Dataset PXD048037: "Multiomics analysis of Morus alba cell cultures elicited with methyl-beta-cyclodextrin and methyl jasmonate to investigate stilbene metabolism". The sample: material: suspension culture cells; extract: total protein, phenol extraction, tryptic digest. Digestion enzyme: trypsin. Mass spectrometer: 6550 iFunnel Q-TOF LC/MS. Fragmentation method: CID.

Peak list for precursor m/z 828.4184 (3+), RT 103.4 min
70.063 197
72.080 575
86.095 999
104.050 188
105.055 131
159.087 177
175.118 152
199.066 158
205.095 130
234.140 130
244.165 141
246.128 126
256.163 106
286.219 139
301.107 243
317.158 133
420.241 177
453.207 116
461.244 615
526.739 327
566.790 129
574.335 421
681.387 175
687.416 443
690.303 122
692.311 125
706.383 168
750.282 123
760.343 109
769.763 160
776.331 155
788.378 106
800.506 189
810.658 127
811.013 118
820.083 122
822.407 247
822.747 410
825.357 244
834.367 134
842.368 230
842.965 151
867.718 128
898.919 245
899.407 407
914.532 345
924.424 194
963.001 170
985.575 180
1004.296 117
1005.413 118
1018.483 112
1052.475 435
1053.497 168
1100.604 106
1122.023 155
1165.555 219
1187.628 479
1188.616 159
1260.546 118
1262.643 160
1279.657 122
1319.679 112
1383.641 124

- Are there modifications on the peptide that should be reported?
  None to report.

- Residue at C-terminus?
  Arginine, R.

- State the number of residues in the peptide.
  24 amino acid residues.

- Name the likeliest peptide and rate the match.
  IDDHVACAVAGIMSDANILINTAR - 99%

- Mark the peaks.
  175.118 is y(1) | 461.244 is y(4) | 574.335 is y(5) | 687.416 is y(6) | 800.506 is y(7) | 914.532 is y(8) | 985.575 is y(9) | 1100.604 is y(10) | 1187.628 is y(11) | 825.357 is b(8) | 924.424 is b(9) | 1052.475 is b(11) | 526.739 is b(11)^2+ | 1165.555 is b(12) | 1383.641 is b(14) | 692.311 is b(14)^2+ | 842.368 is b(17)^2+ | 898.919 is b(18)^2+ | 317.158 is b(6)-18^2+ | 822.407 is p-18^3+ | 822.747 is p-17^3+ | 72.080 is imm(V) | 86.095 is imm(L/I) | 104.050 is imm(M)

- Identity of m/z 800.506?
  Ion: y(7). m/z: 800.506. Corresponds to the last 7 residues (ILINTAR), charge 1+.

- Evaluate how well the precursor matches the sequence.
  The error is +1.0 ppm, given a calculated m/z of 828.4176.

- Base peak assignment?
  At m/z 86.095 the ion is imm(L/I), which denotes the immonium ion of leucine or isoleucine.

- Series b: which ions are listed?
  b8, b9, b11, b12, b14, b17 and b18.